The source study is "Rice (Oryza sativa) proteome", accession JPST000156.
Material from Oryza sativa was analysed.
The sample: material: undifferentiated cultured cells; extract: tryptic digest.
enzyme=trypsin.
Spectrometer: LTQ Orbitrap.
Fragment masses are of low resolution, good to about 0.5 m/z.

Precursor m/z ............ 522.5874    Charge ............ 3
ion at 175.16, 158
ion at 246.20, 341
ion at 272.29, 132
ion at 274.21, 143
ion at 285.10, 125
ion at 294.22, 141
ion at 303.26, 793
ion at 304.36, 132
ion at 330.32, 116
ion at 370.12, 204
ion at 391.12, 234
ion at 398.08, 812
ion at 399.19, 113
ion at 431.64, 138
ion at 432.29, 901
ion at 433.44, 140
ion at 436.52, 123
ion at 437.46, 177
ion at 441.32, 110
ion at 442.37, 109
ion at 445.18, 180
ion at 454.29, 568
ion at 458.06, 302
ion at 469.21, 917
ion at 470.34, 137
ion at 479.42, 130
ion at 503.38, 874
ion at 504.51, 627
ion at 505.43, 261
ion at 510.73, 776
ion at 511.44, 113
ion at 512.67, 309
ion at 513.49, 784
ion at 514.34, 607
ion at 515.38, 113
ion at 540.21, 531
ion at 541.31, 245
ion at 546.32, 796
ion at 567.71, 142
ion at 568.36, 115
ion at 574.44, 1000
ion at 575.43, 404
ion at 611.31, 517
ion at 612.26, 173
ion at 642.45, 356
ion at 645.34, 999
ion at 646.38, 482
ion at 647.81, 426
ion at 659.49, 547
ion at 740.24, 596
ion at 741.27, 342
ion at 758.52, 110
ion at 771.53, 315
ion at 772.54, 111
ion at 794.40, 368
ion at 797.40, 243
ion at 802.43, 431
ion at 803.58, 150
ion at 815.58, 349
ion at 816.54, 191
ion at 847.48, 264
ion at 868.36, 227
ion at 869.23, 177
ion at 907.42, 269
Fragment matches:
- y1, 175.16
- y2, 272.29
- a3, 294.22
- y5 2+, 330.32
- b8 2+, 398.08
- y3, 432.29
- y3 13C, 433.44
- b9 2+, 454.29
- b10 2+, 510.73
- y4, 546.32
- b11 2+, 567.71
- b12 2+, 647.81
- y5, 659.49
- b8, 794.40
- b9, 907.42
Rank 1: HSPQSADAILNC(cam)PR, firm, 99%
Explained intensity: 28%